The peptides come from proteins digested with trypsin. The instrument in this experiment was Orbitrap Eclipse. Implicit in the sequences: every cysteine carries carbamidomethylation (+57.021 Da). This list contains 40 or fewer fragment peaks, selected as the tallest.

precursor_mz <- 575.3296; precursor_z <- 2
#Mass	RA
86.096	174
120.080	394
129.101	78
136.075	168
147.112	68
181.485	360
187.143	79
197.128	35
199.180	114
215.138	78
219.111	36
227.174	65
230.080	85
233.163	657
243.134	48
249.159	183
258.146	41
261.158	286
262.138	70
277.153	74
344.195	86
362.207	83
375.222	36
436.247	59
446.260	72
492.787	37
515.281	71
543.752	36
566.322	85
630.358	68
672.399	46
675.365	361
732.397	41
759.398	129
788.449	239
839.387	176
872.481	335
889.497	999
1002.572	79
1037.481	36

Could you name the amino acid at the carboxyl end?
Lysine, written K.

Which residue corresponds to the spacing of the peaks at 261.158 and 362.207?
Gap: 101.049 | Match: threonine (T) | Residue mass: 101.048

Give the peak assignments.
y(1) +K at 147.112 | y(2) +D at 262.138 | y(3) +I at 375.222 | y(4) +A at 446.260 | y(6) +TQ at 675.365 | y(7) +L at 788.449 | y(8) +T at 889.497 | y(9) +L at 1002.572 | b(2) +FL at 261.158 | b(3) +T at 362.207 | y(1)-H2O at 129.101 | y(8)-H2O++ at 436.247 | y(9)-H2O++ at 492.787 | b(3)-H2O at 344.195 | a(2) at 233.163 | prec-H2O++ at 566.322 | int. LT-CO at 187.143 | int. LT-H2O at 197.128 | int. LT at 215.138 | immonium L/I at 86.096 | immonium F at 120.080

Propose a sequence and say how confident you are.
FLTLTQAIDK, very high

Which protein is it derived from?
Leucine--tRNA ligase, cytoplasmic (LARS1, Q9P2J5), residues 724 to 733.